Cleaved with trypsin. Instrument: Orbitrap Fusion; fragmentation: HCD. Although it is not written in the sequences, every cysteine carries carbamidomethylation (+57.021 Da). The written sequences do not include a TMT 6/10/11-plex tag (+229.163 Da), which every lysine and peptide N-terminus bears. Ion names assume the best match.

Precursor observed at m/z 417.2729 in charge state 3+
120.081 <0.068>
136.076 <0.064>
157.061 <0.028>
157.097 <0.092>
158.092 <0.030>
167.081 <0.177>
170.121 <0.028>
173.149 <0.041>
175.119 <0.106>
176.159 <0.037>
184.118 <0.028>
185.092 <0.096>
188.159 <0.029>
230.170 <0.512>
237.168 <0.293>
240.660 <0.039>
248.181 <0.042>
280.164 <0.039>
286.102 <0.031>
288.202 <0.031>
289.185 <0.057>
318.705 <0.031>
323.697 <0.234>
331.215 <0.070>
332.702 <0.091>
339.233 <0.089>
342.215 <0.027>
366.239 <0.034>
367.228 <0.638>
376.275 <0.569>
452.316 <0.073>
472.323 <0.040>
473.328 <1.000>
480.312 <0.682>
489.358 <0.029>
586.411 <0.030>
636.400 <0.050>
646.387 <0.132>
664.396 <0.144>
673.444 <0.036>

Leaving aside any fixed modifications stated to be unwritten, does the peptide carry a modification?
Modifications to report: none.

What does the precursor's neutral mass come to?
Using (m/z − 1.00728) × 3, the mass is 1248.797 Da.

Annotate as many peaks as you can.
y1: 376.275
y2: 473.328
y2^2: 237.168
y3: 586.411
y4: 673.444
b1: 367.228
b1^2: 184.118
b2: 480.312
b2^2: 240.660
b3^2: 289.185
b4: 664.396
b4^2: 332.702
b4-18: 646.387
b4-18^2: 323.697
a1: 339.233
a2: 452.316
a4: 636.400
internal PS-28: 157.097
internal PS-18: 167.081
internal PS: 185.092
intact tag: 230.170

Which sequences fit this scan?
HLPSLPK
Match probability: 99%
Also possible: n/a

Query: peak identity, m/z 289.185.
The identity of the m/z 289.185 peak is b3^2: the first 3 residues (HLP), charge 2+.

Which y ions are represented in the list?
y1, y2, y3 and y4.

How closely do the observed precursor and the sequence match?
The mass error is +0.7 ppm, as the calculated m/z is 417.2726.